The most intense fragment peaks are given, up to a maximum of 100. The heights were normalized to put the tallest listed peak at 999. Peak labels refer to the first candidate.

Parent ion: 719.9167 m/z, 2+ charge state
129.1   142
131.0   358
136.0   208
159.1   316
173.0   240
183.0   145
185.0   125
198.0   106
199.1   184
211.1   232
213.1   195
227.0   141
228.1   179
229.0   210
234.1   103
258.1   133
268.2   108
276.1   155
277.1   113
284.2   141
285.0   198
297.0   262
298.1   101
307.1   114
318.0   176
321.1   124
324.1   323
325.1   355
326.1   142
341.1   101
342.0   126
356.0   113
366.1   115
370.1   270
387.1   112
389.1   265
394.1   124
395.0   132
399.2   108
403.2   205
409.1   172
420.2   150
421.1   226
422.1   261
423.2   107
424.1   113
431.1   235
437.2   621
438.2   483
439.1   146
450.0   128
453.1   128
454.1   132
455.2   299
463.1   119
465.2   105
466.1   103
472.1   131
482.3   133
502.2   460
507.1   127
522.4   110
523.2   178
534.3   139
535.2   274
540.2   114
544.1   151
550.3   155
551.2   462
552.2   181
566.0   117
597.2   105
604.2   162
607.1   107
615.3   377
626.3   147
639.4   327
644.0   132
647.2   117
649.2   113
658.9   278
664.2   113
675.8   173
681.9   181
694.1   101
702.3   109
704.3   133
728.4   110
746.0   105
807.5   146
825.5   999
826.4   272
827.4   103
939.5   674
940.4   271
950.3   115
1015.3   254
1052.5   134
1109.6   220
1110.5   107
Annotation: 276.1 is y2 +EK, 389.1 is y3 +I, 502.2 is y4 +L, 615.3 is y5 +L, 728.4 is y6 +L, 825.5 is y7 +P, 939.5 is y8 +N, 1109.6 is y10 +GI, 159.1 is b2 +SA, 387.1 is b5 +GNG, 258.1 is y2-H2O, 198.0 is b3-H2O, 370.1 is b5-NH3, 131.0 is a2, 472.1 is a6, 826.4 is y7 M+1, 940.4 is y8 M+1, 1110.5 is y10 M+1
Candidates, best first:
- SAGNGINPLLLIEK (prob. 99%)
Modified residues: none | Monoisotopic mass: 1437.8191 Da | Precursor mass error: -0.2 ppm | Share of listed intensity explained: 27% | Bond coverage: 10 of 13 | Measured neutral mass: 1437.819 Da | Order taken from the database: S1-A2, G3-N4, E13-K14

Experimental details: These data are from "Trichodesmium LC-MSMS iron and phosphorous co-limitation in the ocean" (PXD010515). The sample analysed here came from Trichodesmium erythraeum IMS101. The sample: strain: IMS101. The peptides come from proteins digested with trypsin. Instrument: Orbitrap Fusion. Fragments were measured at unit resolution, so match them within 0.5 m/z.